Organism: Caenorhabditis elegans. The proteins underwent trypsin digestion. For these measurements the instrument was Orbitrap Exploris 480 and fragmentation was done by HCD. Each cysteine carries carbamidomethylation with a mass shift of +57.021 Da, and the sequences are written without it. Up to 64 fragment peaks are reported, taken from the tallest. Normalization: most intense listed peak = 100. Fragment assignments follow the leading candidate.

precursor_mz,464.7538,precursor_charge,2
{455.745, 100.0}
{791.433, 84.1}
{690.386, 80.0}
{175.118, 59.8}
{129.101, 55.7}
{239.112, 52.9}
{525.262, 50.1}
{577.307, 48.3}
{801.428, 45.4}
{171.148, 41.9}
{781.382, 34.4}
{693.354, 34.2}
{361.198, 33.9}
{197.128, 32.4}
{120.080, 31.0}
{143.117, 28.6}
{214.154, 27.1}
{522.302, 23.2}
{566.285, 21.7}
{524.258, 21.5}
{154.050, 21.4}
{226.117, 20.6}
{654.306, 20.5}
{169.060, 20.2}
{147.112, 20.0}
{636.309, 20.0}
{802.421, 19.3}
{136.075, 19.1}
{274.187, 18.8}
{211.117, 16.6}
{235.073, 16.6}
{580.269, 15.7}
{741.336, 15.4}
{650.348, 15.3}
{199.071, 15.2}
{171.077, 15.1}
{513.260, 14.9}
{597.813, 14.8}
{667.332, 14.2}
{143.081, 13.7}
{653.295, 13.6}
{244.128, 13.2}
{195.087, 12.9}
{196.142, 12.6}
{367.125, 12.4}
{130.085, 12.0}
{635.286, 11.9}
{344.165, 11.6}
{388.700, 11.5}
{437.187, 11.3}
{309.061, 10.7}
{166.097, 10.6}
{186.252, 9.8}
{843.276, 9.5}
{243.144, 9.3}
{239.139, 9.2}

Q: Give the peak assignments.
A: y1 = 175.12, y5 = 577.31, y6 = 690.39, y7 = 791.43, b2 = 239.11, a2 = 211.12, parent-18^2+ = 455.75, imm(F) = 120.08

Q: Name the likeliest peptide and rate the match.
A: HTIGPFTR
Conf.: good